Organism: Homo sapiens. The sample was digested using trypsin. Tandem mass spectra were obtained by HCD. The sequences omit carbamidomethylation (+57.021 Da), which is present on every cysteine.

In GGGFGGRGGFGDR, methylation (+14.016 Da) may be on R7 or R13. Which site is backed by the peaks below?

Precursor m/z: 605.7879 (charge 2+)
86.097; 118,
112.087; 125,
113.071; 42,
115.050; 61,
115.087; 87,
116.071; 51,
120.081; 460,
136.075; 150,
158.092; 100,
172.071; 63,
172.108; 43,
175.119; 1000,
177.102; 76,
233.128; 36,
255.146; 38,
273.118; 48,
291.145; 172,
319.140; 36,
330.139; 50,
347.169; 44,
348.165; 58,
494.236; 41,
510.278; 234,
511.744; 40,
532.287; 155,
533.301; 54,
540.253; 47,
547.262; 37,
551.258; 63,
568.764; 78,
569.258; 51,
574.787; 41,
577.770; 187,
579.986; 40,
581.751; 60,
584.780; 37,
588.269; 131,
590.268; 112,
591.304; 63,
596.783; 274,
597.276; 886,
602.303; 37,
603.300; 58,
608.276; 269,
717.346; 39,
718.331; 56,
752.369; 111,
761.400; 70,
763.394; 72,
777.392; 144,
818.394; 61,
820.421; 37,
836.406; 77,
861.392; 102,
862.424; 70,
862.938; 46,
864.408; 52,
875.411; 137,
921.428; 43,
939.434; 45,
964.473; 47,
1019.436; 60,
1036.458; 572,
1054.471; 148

The modification must be on R7, not on R13, to fit y1 at 175.119, y6 at 608.276 and b12 at 1036.458. The answer is R7, corresponding to GGGFGGR[Methyl]GGFGDR.

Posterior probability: 0.99
Labelled peaks:
ion	m/z
y1	175.119
precursor-NH3 2+	597.276
b12	1036.458
imm. F	120.081
precursor-H2O 2+	596.783
y6	608.276
a4	291.145
y9-NH3	875.411
imm. R-NH3	112.087
y6-H2O	590.268
y1-NH3	158.092
y12-NH3 2+	568.764
b3	172.071
y5	551.258
b2	115.050
y8-NH3	818.394
b12-NH3	1019.436
b7	603.300
b10	864.408
y3-NH3	330.139
y2-NH3	273.118
y11-NH3 2+	540.253
y3	347.169
b11	921.428
y4	494.236
y10-NH3 2+	511.744
b9	717.346
b4	319.140